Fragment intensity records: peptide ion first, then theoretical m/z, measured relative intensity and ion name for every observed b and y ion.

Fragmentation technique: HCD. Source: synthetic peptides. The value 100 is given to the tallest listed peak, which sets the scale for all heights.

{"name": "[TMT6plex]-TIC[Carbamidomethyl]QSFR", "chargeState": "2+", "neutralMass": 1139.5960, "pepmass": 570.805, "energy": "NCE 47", "MZ": [175.119, 444.302, 331.218, 604.333, 732.391, 697.309, 322.187, 409.219, 810.393, 819.423, 537.278], "height": [100, 62, 54, 33, 16, 12, 11, 8, 8, 8, 7], "assignment": ["y1", "b2", "b1", "b3", "b4", "y5", "y2", "y3", "y6", "b5", "y4"]}

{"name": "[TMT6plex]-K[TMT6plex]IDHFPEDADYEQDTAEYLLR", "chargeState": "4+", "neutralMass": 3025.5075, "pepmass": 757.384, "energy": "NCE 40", "MZ": [408.273, 476.803, 550.337, 175.119, 813.930, 720.898, 865.478, 815.539, 564.350, 693.393, 764.430, 980.505, 952.598, 542.956, 480.934, 663.385, 288.203, 1108.563, 401.287, 587.428, 1099.666, 756.417, 598.863, 895.462, 1237.606, 294.218, 442.592, 504.613, 700.512, 318.204, 350.760], "height": [100, 81, 58, 50, 46, 29, 27, 26, 23, 23, 23, 21, 16, 15, 12, 12, 11, 11, 10, 10, 10, 8, 4, 4, 4, 3, 3, 3, 3, 2, 1], "assignment": ["b3(2+)", "b4(2+)", "b5(2+)", "y1", "b10(2+)", "b8(2+)", "y7", "b3", "y4", "y5", "y6", "y8", "b4", "b10(3+)", "b8(3+)", "b7(2+)", "y2", "y9", "y3", "b1", "b5", "b9(2+)", "b6(2+)", "b11(2+)", "y10", "b1(2+)", "b7(3+)", "b9(3+)", "b2", "b4(3+)", "b2(2+)"]}

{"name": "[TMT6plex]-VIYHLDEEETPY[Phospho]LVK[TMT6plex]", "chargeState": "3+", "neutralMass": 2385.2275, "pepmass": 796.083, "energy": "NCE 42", "MZ": [605.386, 376.276, 485.782, 442.323, 371.726, 464.759, 475.344, 329.239, 588.428, 742.445, 550.303, 928.511, 831.458, 614.824, 428.268, 970.556, 855.529, 679.346, 1099.599, 515.283, 1029.558, 1228.641], "height": [100, 77, 71, 62, 47, 40, 40, 37, 29, 25, 21, 15, 12, 10, 7, 7, 4, 3, 3, 2, 2, 2], "assignment": ["b3", "y1", "b6(2+)", "b2", "b4(2+)", "y5(2+)", "y2", "b1", "y3", "b4", "b7(2+)", "y5", "y4", "b8(2+)", "b5(2+)", "b6", "b5", "b9(2+)", "b7", "y6(2+)", "y6", "b8"]}

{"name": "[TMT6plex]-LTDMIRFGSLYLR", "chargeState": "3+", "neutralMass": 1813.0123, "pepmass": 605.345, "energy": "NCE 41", "MZ": [559.329, 175.119, 628.353, 690.369, 855.472, 708.404, 682.384, 625.842, 763.916, 343.254, 480.281, 820.458, 451.266, 651.382, 736.390, 803.453, 444.302, 288.203, 506.290, 564.350, 562.832, 685.866, 582.326, 1370.725], "height": [100, 79, 63, 43, 36, 34, 28, 24, 23, 14, 13, 13, 9, 9, 9, 9, 7, 6, 5, 5, 4, 4, 2, 1], "assignment": ["b3", "y1", "y10(2+)", "b4", "y7", "y6", "b10(2+)", "b9(2+)", "b11(2+)", "b1", "b6(2+)", "b12(2+)", "y3", "y5", "y12(2+)", "b5", "b2", "y2", "y8(2+)", "y4", "y9(2+)", "y11(2+)", "b8(2+)", "y11"]}

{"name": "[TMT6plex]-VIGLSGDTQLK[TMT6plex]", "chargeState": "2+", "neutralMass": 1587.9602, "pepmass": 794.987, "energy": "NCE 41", "MZ": [329.239, 376.276, 499.344, 442.323, 718.466, 871.509, 489.360, 612.428, 977.547, 1100.615, 1147.652, 699.460, 972.556, 1260.736, 574.330, 617.418, 890.514, 756.482, 1090.631, 833.493], "height": [100, 98, 49, 32, 26, 25, 21, 18, 12, 11, 11, 9, 7, 7, 5, 5, 5, 4, 4, 2], "assignment": ["b1", "y1", "b3", "b2", "y4", "b7", "y2", "b4", "y7", "b9", "y9", "b5", "b8", "y10", "y9(2+)", "y3", "y6", "b6", "y8", "y5"]}

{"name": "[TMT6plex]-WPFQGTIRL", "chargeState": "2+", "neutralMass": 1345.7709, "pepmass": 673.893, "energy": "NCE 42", "MZ": [931.536, 416.250, 660.371, 845.451, 946.498, 559.356, 687.415, 288.203, 788.429, 834.483, 401.287, 132.102, 608.345], "height": [100, 75, 23, 14, 14, 12, 10, 9, 9, 9, 8, 4, 4], "assignment": ["y8", "b1", "b3", "b5", "b6", "y5", "y6", "y2", "b4", "y7", "y3", "y1", "b8(2+)"]}

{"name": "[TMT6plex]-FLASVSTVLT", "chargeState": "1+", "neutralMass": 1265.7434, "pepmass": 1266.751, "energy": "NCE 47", "MZ": [377.239, 490.323, 561.360, 648.392, 747.460, 834.492], "height": [100, 62, 48, 33, 4, 4], "assignment": ["b1", "b2", "b3", "b4", "b5", "b6"]}

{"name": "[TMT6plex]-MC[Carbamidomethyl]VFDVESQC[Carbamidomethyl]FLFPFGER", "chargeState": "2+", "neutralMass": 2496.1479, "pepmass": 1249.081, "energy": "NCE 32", "MZ": [882.405, 605.304, 521.241, 620.310, 361.211, 752.373, 1110.516, 767.378, 981.474, 175.119, 1387.646, 1615.757, 865.457, 1012.525, 1172.556, 1516.689, 1197.548, 1300.614, 1325.607], "height": [100, 80, 45, 40, 35, 30, 30, 25, 25, 20, 15, 15, 10, 10, 10, 10, 5, 5, 5], "assignment": ["b5", "y5", "b2", "b3", "b1", "y6", "b7", "b4", "b6", "y1", "y11", "y13", "y7", "y8", "y9", "y12", "b8", "y10", "b9"]}

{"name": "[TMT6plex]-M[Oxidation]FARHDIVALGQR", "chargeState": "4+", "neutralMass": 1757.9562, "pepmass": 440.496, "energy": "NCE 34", "MZ": [502.253, 544.320, 360.199, 558.795, 473.283, 335.171, 608.329, 175.119, 643.389, 643.847, 444.739, 376.210, 237.145, 296.829, 303.178, 372.866, 377.206], "height": [100, 37, 36, 29, 26, 25, 11, 9, 6, 6, 5, 3, 2, 2, 2, 2, 1], "assignment": ["b6(2+)", "y5", "y3", "b7(2+)", "y4", "b6(3+)", "b8(2+)", "y1", "y6", "b9(2+)", "b5(2+)", "b4(2+)", "y4(2+)", "b5(3+)", "y2", "b7(3+)", "b1"]}

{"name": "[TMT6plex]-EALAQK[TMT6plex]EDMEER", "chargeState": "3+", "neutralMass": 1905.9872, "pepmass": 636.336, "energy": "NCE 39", "MZ": [304.162, 175.119, 672.382, 564.245, 359.213, 430.250, 543.334, 614.371, 802.424, 866.945, 742.430, 679.272, 614.869, 774.898, 550.347, 682.838, 737.902, 433.204, 583.290, 647.319, 808.314, 739.380], "height": [100, 98, 77, 71, 48, 48, 47, 26, 19, 18, 14, 12, 11, 11, 10, 8, 8, 6, 4, 4, 4, 3], "assignment": ["y2", "y1", "b8(2+)", "y4", "b1", "b2", "b3", "b4", "b10(2+)", "b11(2+)", "b5", "y5", "b7(2+)", "y11(2+)", "b6(2+)", "y9(2+)", "b9(2+)", "y3", "y7(2+)", "y8(2+)", "y6", "y10(2+)"]}